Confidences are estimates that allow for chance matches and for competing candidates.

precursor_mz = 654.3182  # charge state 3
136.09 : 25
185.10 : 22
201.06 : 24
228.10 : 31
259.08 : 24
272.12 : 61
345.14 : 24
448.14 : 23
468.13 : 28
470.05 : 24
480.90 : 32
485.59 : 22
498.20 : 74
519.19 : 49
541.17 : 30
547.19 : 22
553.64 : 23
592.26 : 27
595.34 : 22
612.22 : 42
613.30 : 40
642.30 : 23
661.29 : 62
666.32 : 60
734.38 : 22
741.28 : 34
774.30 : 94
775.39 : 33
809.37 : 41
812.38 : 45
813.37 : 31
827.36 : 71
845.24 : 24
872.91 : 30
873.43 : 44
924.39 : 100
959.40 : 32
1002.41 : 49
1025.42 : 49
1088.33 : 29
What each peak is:
272.12 y2
201.06 y3^2
498.20 y4
612.22 y5
741.28 y6
812.38 y7
959.40 y8
1088.33 y9
661.29 b5
774.30 b6
873.43 b7
1002.41 b8
845.24 b14^2
666.32 b11-H2O^2
642.30 y11-NH3^2 or y11-H2O^2
775.39 b6 iso1
First choice: M(ox)RLDELVEFAENPEPR, 99%
Molecular formula: C84H133N23O29S
Calculated mass: 1959.9360 Da
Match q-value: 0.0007
From protein: von Willebrand factor, type A (Tery_2368, Q112I6)

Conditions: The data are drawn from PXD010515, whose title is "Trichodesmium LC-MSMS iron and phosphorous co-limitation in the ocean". Material from Trichodesmium erythraeum IMS101 was analysed. Sample conditions: strain: IMS101. For digestion, trypsin was used. The instrument in this experiment was Orbitrap Fusion. MS2 resolution: low (0.5 m/z tolerance).